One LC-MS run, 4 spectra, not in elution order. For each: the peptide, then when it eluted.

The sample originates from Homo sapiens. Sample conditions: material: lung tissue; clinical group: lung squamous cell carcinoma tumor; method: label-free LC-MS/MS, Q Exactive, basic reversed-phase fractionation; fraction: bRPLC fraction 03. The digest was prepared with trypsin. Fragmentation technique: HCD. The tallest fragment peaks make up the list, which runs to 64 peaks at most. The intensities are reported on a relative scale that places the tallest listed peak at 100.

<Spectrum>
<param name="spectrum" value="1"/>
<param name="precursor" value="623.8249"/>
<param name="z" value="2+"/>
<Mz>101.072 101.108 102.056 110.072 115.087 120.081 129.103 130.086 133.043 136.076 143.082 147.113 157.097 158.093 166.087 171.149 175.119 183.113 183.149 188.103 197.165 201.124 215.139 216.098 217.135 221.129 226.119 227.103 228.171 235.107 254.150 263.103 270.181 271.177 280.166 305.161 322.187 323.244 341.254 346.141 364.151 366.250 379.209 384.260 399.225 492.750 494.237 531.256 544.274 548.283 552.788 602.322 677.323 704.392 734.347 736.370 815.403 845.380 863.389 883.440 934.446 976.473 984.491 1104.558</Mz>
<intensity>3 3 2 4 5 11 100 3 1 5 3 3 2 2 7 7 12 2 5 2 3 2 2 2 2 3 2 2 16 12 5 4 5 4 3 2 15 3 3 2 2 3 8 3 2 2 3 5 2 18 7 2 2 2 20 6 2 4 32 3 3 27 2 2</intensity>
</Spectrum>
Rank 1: [+43.0058]-VKIEGEPEFR (99%)
Fragment matches:
y7	863.389
y8	976.473
y6	734.347
y4	548.283
y2	322.187
y1	175.119
immonium F	120.081
y9++	552.788
a1	115.087
y4-NH3	531.256
b2-NH3	254.150
y7-H2O	845.380
b2	271.177
b3	384.260
b3-H2O	366.250
immonium K	101.108
b1	143.082
y2-NH3	305.161
y1-NH3	158.093
internal-EP	227.103
y9	1104.558
immonium E	102.056
y9-NH3++	544.274
y5	677.323
RT: 28.1 min

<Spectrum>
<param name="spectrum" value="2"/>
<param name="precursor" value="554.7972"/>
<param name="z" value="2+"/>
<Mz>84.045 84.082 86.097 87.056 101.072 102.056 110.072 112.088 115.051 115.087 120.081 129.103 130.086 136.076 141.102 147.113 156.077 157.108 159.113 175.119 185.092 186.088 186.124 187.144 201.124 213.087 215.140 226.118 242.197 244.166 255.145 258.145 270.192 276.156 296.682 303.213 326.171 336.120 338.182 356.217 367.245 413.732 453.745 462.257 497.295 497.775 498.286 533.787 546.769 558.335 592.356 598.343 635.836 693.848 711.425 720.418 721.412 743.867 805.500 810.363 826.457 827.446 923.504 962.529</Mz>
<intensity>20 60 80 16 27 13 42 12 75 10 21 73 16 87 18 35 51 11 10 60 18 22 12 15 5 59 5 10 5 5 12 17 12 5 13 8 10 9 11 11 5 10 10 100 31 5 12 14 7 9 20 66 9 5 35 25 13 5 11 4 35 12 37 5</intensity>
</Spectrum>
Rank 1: [+43.0058]-AAPDITGHKR (99%)
Fragment matches:
y8++	462.257
immonium L/I	86.097
b1	115.051
y5	598.343
y1	175.119
immonium K-NH3	84.082
internal-PD	213.087
immonium H	110.072
y8	923.504
y7	826.457
y6	711.425
y4	497.295
b2	186.088
internal-PD-CO	185.092
a1	87.056
internal-IT-CO	187.144
a3	255.145
immonium R-NH3	112.088
y1-H2O	157.108
y6++	356.217
y7++	413.732
internal-PDI	326.171
y8-NH3++	453.745
y2	303.213
internal-IT	215.140
y9++	497.775
RT: 16.8 min

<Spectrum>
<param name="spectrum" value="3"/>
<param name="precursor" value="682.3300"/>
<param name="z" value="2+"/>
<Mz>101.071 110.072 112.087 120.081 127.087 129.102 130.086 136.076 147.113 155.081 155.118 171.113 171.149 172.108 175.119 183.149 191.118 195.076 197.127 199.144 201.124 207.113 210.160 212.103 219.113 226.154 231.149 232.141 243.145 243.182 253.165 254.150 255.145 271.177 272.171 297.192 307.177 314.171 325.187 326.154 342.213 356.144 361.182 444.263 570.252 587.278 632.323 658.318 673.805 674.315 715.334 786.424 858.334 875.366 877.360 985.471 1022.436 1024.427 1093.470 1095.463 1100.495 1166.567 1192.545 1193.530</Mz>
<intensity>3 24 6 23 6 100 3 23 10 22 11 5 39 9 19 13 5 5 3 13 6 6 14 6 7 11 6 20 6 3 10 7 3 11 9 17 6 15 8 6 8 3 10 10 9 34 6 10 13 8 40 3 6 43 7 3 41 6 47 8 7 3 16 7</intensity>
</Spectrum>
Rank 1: [+43.0058]-KVAFC[+57.0215]GAPEEGR (90%)
Fragment matches:
y10	1093.470
y8	875.366
y9	1022.436
y7	715.334
y5	587.278
immonium F	120.081
y2	232.141
y1	175.119
y11	1192.545
p-NH3++	673.805
b2	271.177
y3	361.182
b2-H2O	253.165
y6	658.318
y5-NH3	570.252
b1	172.108
b3	342.213
b3-NH3	325.187
b2-NH3	254.150
internal-AF	219.113
immonium R-NH3	112.087
y8-NH3	858.334
internal-VA	171.113
internal-AF-CO	191.118
a2	243.182
internal-PEE	356.144
RT: 20.0 min

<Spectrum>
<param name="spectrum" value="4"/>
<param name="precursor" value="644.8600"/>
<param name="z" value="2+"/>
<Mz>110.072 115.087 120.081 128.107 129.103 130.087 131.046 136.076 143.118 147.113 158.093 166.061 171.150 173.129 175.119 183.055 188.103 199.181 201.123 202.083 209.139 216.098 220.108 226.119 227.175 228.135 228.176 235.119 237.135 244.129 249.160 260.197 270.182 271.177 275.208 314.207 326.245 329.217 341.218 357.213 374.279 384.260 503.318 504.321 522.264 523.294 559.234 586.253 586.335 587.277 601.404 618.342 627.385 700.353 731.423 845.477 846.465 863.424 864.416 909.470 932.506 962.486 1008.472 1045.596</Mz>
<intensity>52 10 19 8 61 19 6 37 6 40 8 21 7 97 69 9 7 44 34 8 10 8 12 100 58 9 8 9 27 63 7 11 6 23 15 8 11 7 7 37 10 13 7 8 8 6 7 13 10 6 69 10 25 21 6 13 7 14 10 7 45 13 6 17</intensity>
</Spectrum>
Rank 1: [+43.0058]-SLLSNLDEVKK (99%)
Fragment matches:
b2-H2O	226.119
b2	244.129
y1-H2O	129.103
y8	932.506
y1	147.113
b3	357.213
y1-NH3	130.087
y9	1045.596
y2	275.208
y7	845.477
y3	374.279
y5	618.342
internal-LLS	314.207
y4	503.318
a3	329.217
b1	131.046
y9++	523.294
y6	731.423
RT: 38.2 min